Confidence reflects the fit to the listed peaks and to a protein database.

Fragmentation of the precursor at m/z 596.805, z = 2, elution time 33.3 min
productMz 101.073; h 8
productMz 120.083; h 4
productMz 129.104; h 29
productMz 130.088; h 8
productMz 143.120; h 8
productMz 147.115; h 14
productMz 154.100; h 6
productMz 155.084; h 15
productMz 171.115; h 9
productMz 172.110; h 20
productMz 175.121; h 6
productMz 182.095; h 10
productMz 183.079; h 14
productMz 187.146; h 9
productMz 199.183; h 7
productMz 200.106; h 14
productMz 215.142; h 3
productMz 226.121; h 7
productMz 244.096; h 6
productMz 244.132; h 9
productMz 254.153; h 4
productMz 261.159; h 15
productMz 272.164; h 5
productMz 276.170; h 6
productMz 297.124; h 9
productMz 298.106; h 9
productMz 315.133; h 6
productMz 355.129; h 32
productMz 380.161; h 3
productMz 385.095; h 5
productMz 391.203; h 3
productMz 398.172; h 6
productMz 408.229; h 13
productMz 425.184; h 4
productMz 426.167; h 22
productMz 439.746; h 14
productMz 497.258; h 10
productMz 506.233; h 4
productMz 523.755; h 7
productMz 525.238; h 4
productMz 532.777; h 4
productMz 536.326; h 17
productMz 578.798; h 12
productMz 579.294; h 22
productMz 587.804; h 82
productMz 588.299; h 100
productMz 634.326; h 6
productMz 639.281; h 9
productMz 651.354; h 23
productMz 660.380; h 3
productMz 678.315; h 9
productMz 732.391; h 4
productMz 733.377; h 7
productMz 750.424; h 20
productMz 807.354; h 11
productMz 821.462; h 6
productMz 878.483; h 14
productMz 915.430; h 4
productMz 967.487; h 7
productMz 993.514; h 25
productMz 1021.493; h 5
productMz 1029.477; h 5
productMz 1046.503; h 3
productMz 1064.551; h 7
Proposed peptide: QADGAVDKFNK
P(correct): 0.90
Mods: none | Molecular formula: C51H81N15O18 | Calculated mass: 1191.5884 Da | Share of listed intensity explained: 79% | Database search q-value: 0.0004 | Neutral mass: 1191.595 Da
What each peak is: precursor-NH3 2+ (588.299), precursor-H2O 2+ (587.804), b4-NH3 (355.129), y1-H2O (129.104), y9 (993.514), y5 (651.354), b5-NH3 (426.167), y6 (750.424), a2 (172.110), y4 (536.326), y2 (261.159), y8 2+ (439.746), b2 (200.106), y8 (878.483), b2-NH3 (183.079), y1 (147.115), y3 (408.229), b2-H2O (182.095), y9 2+ (497.258), internal AV (171.115), b3-H2O (297.124), b7-H2O (639.281), b3-NH3 (298.106), y2-NH3 (244.132), a1 (101.073), internal AV-CO (143.120), y1-NH3 (130.088), y10 (1064.551), b10 2+ (523.755), y7 (821.462), b3 (315.133), y5-NH3 (634.326), internal ADG (244.096), b10-NH3 (1029.477), b5-H2O (425.184), b9-NH3 (915.430), y10 2+ (532.777), b6-NH3 (525.238), imm. F (120.083), y3-NH3 (391.203), b10 (1046.503)

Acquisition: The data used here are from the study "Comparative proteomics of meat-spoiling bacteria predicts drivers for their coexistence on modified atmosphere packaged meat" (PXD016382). Protein cleavage by trypsin. How were the spectra acquired? On Q Exactive HF-X, using HCD.